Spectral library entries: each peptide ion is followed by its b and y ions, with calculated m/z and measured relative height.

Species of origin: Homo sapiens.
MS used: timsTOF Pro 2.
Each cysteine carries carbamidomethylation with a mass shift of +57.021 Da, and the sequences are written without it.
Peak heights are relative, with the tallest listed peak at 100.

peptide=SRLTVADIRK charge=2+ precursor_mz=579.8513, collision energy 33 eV
[416.298, 100] y(3)
[458.272, 20] b(4)
[557.341, 39] b(5)
[602.362, 47] y(5)
[628.378, 32] b(6)
[743.405, 60] b(7)
[856.489, 30] b(8)

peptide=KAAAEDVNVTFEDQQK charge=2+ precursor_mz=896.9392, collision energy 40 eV
[342.214, 53] b(4)
[471.256, 66] b(5)
[586.283, 46] b(6)
[647.299, 48] y(5)
[685.352, 100] b(7)
[794.368, 43] y(6)
[799.394, 50] b(8)
[895.416, 41] y(7)
[898.463, 54] b(9)
[1108.527, 37] y(9)
[1146.579, 62] b(11)
[1207.595, 30] y(10)
[1275.622, 23] b(12)
[1646.766, 18] b(15)

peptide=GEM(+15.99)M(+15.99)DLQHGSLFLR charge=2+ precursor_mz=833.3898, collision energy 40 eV
[435.271, 50] y(3)
[548.355, 100] y(4)
[596.169, 21] b(5)
[635.388, 75] y(5)
[692.409, 93] y(6)
[829.468, 63] y(7)
[837.312, 16] b(7)
[1031.392, 60] b(9)
[1070.611, 79] y(9)
[1185.637, 99] y(10)
[1332.673, 28] y(11)
[1491.661, 14] b(13)

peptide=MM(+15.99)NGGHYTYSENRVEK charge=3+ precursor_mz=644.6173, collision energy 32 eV
[323.188, 78] y(5)²⁺
[393.126, 86] b(3)
[644.242, 83] b(11)²⁺
[644.812, 100] y(10)²⁺
[645.368, 90] y(5)
[713.341, 86] y(11)²⁺
[741.852, 69] y(12)²⁺
[770.363, 77] y(13)²⁺
[774.410, 86] y(6)
[827.384, 18] y(14)²⁺
[861.442, 80] y(7)
[900.902, 36] y(15)²⁺
[908.339, 54] b(8)
[1024.506, 81] y(8)

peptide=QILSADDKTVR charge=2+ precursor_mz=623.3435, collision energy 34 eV
[503.330, 61] y(4)
[618.357, 100] y(5)
[804.421, 34] y(7)
[891.453, 47] y(8)
[972.500, 50] b(9)
[1004.537, 51] y(9)
[1117.621, 48] y(10)

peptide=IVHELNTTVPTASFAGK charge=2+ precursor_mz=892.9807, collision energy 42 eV
[275.171, 61] y(3)
[350.219, 96] b(3)
[422.240, 56] y(4)
[479.261, 100] b(4)
[509.272, 63] y(5)
[580.309, 96] y(6)
[592.345, 83] b(5)
[681.357, 52] y(7)
[706.388, 45] b(6)
[778.409, 48] y(8)
[877.478, 31] y(9)
[908.484, 16] b(8)
[978.525, 94] y(10)
[1007.552, 59] b(9)
[1079.573, 32] y(11)
[1193.616, 34] y(12)
[1306.700, 54] y(13)
[1363.722, 45] b(13)
[1435.743, 22] y(14)

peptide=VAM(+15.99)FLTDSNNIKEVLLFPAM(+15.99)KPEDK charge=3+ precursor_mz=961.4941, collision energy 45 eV
[318.148, 68] b(3)
[466.231, 46] y(8)²⁺
[539.766, 60] y(9)²⁺
[578.301, 100] b(5)
[616.330, 69] y(5)
[652.850, 72] y(11)²⁺
[740.361, 68] b(13)²⁺
[763.365, 32] y(6)
[834.403, 56] y(7)
[846.437, 91] b(15)²⁺
[881.407, 77] b(8)
[931.455, 54] y(8)
[976.514, 60] b(17)²⁺
[1078.524, 38] y(9)
[1102.567, 60] y(19)²⁺
[1153.091, 60] y(20)²⁺
[1191.608, 41] y(10)
[1209.633, 59] y(21)²⁺
[1222.577, 41] b(11)
[1283.167, 48] y(22)²⁺
[1304.692, 28] y(11)
[1532.803, 36] y(13)
[1578.783, 22] b(14)

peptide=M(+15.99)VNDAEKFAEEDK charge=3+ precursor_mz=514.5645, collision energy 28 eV
[391.182, 49] y(3)
[520.225, 73] y(4)
[591.262, 86] y(5)
[591.270, 100] y(10)²⁺
[648.291, 70] y(11)²⁺
[697.825, 93] y(12)²⁺
[738.330, 61] y(6)
[866.425, 90] y(7)

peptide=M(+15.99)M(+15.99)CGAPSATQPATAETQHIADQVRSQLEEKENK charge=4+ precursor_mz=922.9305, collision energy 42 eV
[390.198, 46] y(3)
[512.130, 49] b(4)
[518.293, 17] y(4)
[583.167, 46] b(5)
[647.336, 23] y(5)
[744.394, 100] y(12)²⁺
[776.378, 30] y(6)
[837.426, 38] y(14)²⁺
[962.498, 83] y(16)²⁺
[1017.521, 9] y(8)
[1026.527, 50] y(17)²⁺
[1043.953, 28] b(20)²⁺
[1077.051, 89] y(18)²⁺
[1141.572, 42] y(19)²⁺
[1177.091, 68] y(20)²⁺
[1263.133, 44] y(22)²⁺
[1311.660, 29] y(23)²⁺

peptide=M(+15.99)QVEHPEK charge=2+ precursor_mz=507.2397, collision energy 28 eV
[276.101, 93] b(2)
[373.208, 100] y(3)
[504.212, 70] b(4)
[639.310, 79] y(5)
[641.271, 89] b(5)
[738.378, 57] y(6)
[867.367, 69] b(7)

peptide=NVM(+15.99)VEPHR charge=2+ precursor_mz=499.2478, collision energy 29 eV
[361.154, 100] b(3)
[409.231, 30] y(3)
[538.273, 37] y(4)
[637.342, 39] y(5)
[784.377, 44] y(6)

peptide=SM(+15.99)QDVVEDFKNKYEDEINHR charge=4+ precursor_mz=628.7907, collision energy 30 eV
[235.075, 100] b(2)
[456.712, 54] y(7)²⁺
[539.305, 52] y(4)
[577.229, 36] b(5)
[659.313, 45] y(10)²⁺
[668.347, 46] y(5)
[676.297, 36] b(6)
[783.374, 70] y(6)
[796.894, 96] y(12)²⁺
[912.417, 37] y(7)
[918.929, 28] y(14)²⁺
[968.463, 58] y(15)²⁺
[1017.998, 68] y(16)²⁺
[1075.480, 33] y(8)
[1075.511, 40] y(17)²⁺